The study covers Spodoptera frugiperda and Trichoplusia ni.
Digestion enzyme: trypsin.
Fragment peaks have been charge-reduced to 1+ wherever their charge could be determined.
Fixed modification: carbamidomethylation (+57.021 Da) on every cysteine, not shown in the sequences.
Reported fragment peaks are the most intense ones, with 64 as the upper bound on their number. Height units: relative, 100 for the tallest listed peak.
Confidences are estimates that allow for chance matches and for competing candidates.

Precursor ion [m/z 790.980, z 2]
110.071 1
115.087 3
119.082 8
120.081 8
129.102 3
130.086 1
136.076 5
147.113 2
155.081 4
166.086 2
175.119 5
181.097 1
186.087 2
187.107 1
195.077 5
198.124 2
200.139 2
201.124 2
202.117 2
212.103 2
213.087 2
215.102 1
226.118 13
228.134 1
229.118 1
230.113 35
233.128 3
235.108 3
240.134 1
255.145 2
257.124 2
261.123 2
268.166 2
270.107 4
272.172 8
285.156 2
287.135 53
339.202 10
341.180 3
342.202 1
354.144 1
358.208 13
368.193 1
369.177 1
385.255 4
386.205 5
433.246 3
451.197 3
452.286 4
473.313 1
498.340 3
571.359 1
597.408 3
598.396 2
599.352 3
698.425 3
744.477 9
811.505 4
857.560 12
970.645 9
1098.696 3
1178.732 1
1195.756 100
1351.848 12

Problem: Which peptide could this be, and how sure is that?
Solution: TQGVPQILFVIIPR
Probability: 0.99

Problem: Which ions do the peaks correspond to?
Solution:
ion	m/z
imm. F	120.081
y1	175.119
int(QG)	186.087
int(PQ-CO)	198.124
a2	202.117
b2-H2O	212.103
b2-NH3	213.087
int(PQ)	226.118
b2	230.113
y2-NH3	255.145
b3-NH3	270.107
y2	272.172
int(QGV)	285.156
b3	287.135
int(PQI)	339.202
a4	358.208
b4-H2O	368.193
b4-NH3	369.177
y3	385.255
b4	386.205
int(PQIL)	452.286
int(ILFV)	473.313
y4	498.340
y5	597.408
int(PQILF)	599.352
int(PQILFV)	698.425
y6	744.477
y7	857.560
y8	970.645
y9	1098.696
y10-NH3	1178.732
y10	1195.756
y12	1351.848

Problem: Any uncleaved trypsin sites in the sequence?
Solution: There are none.

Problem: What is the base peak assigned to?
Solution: Ion: y10. m/z: 1195.756. Corresponds to the last 10 residues (PQILFVIIPR), charge 1+.

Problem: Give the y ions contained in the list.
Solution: y1, y2, y3, y4, y5, y6, y7, y8, y9, y10 and y12.

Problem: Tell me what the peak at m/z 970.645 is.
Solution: The peak at m/z 970.645 is assigned to y8, which represents the last 8 residues (ILFVIIPR), charge 1+.